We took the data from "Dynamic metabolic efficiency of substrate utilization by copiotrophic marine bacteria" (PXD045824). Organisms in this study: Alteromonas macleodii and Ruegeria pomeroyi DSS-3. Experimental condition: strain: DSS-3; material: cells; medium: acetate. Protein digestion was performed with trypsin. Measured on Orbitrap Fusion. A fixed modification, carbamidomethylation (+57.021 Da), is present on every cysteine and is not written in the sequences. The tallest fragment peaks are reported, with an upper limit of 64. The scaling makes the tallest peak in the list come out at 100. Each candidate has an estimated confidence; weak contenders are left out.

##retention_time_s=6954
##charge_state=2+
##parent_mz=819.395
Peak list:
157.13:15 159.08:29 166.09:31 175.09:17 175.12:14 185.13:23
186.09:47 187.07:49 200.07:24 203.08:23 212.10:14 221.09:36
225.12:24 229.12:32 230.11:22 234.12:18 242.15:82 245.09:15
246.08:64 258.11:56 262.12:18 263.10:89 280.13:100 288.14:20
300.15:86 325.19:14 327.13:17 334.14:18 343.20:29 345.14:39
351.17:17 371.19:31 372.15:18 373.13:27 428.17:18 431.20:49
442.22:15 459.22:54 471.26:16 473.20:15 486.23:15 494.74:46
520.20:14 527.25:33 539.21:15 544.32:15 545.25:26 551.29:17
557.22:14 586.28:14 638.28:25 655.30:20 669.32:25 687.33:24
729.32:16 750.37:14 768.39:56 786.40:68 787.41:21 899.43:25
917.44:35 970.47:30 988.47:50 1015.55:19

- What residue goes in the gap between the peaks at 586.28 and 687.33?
  The separation is 101.05, consistent with threonine (T) at residue mass 101.05.

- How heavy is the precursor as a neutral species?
  1636.775 Da. Working: subtract the proton mass 1.00728 from the m/z, then multiply by 2.

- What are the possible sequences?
  IQTGADTVMALDAANF
Probability: 0.99

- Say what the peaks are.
  y1+ 166.09, int. TGA-H2O 212.10, b2-NH3+ 225.12, int. TGA 230.11, b2+ 242.15, int. DAA 258.11, y2-H2O+ 262.12, y2-NH3+ 263.10, y2+ 280.13, int. ALD 300.15, b3-H2O+ 325.19, y3-NH3+ 334.14, b3+ 343.20, int. TGAD 345.14, y3+ 351.17, int. ALDA 371.19, int. DAAN 372.15, int. MALD 431.20, b5+ 471.26, y5-NH3+ 520.20, b6+ 586.28, b7-H2O+ 669.32, b7+ 687.33, b8-H2O+ 768.39, b8+ 786.40, b9-H2O+ 899.43, b9+ 917.44, b10-H2O+ 970.47, b10+ 988.47

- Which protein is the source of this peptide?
  3-methylmercaptopropionyl-CoA dehydrogenase (SPO2915, Q5LPD3, Ruegeria pomeroyi), residues 578 to 593.

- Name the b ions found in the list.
  b2, b3, b5, b6, b7, b8, b9 and b10.

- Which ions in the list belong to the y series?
  y1, y2 and y3.

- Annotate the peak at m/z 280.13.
  Ion y2+ is the peak at m/z 280.13: the last 2 residues (NF), charge 1+.